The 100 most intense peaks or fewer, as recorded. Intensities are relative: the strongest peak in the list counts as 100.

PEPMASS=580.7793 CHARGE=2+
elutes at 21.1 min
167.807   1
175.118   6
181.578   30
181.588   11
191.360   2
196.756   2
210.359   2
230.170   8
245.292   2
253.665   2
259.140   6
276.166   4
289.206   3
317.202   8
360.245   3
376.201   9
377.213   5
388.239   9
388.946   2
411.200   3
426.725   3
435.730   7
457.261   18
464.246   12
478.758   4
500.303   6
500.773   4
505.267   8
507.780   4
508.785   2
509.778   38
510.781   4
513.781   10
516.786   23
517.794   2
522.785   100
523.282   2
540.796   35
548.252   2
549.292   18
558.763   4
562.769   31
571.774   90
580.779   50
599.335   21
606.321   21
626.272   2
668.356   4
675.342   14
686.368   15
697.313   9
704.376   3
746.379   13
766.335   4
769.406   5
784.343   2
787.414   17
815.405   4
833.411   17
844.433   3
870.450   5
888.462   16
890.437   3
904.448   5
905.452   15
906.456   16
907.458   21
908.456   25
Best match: (tmt)-SAS(ph)AASTTR, probability 99%
Molecular formula: C40[13C]4H79N13[15N]O20P
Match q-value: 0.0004
Taxon: Plasmodium falciparum
Measured neutral mass: 1159.544 Da
Stretches of unproven order: none
Fragment matches: 175.118 y1 | 276.166 y2 | 377.213 y3 | 464.246 y4 | 606.321 y6 | 317.202 b1 | 388.239 b2 | 626.272 b4 | 697.313 b5 | 784.343 b6 | 259.140 y2-17 | 675.342 y7-98 | 746.379 y8-98 | 457.261 b3-98 | 599.335 b5-98 | 686.368 b6-98 | 766.335 b6-18 | 787.414 b7-98 | 888.462 b8-98 | 289.206 a1 | 360.245 a2 | 571.774 precursor-18^2 | 580.779 precursor^2 | 230.170 whole tag

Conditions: The sample was obtained from Plasmodium falciparum 3D7. Sample conditions: strain: 3D7 DiCre PP7-HA:loxP; material: schizonts (saponin-lysed parasite pellet); medium: RPMI 1640 with Albumax II in human erythrocytes; extract: SMOAC phosphopeptide enrichment, basic reversed-phase fractionation; tmt channels: vehicle (DMSO) vs rapamycin-induced PP7 disruption, 5 each; fraction: fraction 4. The peptides result from digestion with trypsin. Peptides were fragmented with CID and the spectra were recorded on Orbitrap Eclipse.